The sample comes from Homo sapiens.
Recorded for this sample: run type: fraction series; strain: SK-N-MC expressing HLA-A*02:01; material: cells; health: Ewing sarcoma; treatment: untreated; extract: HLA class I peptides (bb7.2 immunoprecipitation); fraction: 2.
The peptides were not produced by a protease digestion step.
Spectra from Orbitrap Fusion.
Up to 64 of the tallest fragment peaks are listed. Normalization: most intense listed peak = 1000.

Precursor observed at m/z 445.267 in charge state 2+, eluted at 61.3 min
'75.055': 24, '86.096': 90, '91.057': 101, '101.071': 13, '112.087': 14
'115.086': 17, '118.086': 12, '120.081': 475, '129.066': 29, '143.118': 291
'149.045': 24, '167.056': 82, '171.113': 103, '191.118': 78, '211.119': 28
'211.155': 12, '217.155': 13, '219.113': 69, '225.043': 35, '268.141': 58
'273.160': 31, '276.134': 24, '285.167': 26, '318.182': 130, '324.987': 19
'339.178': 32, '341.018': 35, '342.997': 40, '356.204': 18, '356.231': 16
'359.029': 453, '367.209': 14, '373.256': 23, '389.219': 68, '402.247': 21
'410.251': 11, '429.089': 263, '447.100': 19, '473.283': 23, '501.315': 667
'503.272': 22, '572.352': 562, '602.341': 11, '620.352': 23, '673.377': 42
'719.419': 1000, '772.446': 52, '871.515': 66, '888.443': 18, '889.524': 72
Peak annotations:
- 86.10: immonium L/I
- 101.07: int(AG-CO)
- 112.09: immonium R-NH3
- 118.09: y1+
- 120.08: immonium F
- 129.07: int(AG)
- 143.12: a2+
- 171.11: b2+
- 191.12: int(FA-CO)
- 217.16: y2+
- 219.11: int(FA)
- 276.13: int(FAG)
- 285.17: int(GAR)
- 318.18: b3+
- 356.20: int(AGAR)
- 356.23: y3-NH3+
- 373.26: y3+
- 389.22: b4+
- 501.32: y5+
- 572.35: y6+
- 673.38: b7+
- 719.42: y7+
- 772.45: b8+
- 889.52: precursor+
Proposed sequence: GIFAGARVV
Match confidence: 99%
Modifications: none; Theoretical neutral mass: 888.5181 Da; Explained intensity: 72%; Backbone bonds with an ion: 6 of 8; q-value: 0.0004; Taxon: Homo sapiens; Neutral mass: 888.519 Da; Residues whose order the peaks leave open: G1-I2, G5-A6